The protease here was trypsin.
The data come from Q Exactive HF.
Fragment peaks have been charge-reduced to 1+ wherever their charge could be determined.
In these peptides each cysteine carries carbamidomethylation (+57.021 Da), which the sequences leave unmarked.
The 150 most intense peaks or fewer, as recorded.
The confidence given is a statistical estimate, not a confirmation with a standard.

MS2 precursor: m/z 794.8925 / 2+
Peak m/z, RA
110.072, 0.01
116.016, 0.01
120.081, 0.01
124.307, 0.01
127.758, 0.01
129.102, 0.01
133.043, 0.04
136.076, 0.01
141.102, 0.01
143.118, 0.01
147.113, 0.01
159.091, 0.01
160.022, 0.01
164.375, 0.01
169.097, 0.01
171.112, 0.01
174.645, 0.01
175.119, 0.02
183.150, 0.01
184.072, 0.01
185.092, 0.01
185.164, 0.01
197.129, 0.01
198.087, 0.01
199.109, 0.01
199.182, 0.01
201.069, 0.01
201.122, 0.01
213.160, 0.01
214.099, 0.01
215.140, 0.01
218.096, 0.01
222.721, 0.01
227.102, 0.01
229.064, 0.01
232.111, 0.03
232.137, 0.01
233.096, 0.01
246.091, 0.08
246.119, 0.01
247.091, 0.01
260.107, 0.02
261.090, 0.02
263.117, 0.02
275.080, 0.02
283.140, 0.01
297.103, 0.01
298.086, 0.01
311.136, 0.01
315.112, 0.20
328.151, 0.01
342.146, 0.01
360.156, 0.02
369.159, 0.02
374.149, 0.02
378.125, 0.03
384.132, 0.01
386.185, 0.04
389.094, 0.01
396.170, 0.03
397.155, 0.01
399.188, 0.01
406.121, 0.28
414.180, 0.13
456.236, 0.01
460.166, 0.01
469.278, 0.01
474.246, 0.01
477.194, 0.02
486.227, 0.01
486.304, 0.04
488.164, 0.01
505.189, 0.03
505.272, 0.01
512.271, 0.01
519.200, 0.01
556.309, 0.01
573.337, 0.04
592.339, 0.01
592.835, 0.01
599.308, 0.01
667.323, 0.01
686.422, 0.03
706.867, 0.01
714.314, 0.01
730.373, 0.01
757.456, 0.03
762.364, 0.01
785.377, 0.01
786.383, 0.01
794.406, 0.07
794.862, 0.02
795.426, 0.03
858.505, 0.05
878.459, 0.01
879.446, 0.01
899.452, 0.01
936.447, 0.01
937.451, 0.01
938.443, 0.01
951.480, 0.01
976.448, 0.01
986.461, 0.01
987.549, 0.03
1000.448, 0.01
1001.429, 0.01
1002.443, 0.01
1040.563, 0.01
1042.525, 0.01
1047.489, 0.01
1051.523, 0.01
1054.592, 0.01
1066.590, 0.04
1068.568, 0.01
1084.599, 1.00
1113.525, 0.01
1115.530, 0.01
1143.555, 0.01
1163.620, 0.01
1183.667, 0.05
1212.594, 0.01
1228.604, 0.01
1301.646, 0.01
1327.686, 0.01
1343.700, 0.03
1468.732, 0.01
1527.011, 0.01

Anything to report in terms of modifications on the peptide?
No, nothing to report.

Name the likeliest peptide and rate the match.
#1 MNCVPETALSPITR (0.99)

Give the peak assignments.
175.119 y1 +R, 486.304 y4 +PIT, 573.337 y5 +S, 686.422 y6 +L, 757.456 y7 +A, 858.505 y8 +T, 987.549 y9 +E, 1084.599 y10 +P, 1183.667 y11 +V, 592.339 y11^2, 1343.700 y12 +C, 246.091 b2 +MN, 406.121 b3 +C, 505.189 b4 +V, 469.278 y4-17, 556.309 y5-17, 1066.590 y10-18, 229.064 b2-17, 389.094 b3-17, 488.164 b4-17, 218.096 a2, 378.125 a3, 477.194 a4, 786.383 precursor-17^2, 185.092 internal SP, 197.129 internal VP, 199.109 internal PE-28, 201.122 internal LS, 215.140 internal IT, 227.102 internal PE, 232.111 internal CV-28, 260.107 internal CV, 275.080 internal NC, 328.151 internal PET, 374.149 internal NCV, 399.188 internal PETA, 512.271 internal PETAL, 133.043 Imm-C(cam), 247.091 b2+i

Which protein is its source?
(thale cress) hypothetical protein (AT9943_LOCUS23146, A0A7G2FJ62), residues 264 to 277 (not unique: other genes encoding it, 4).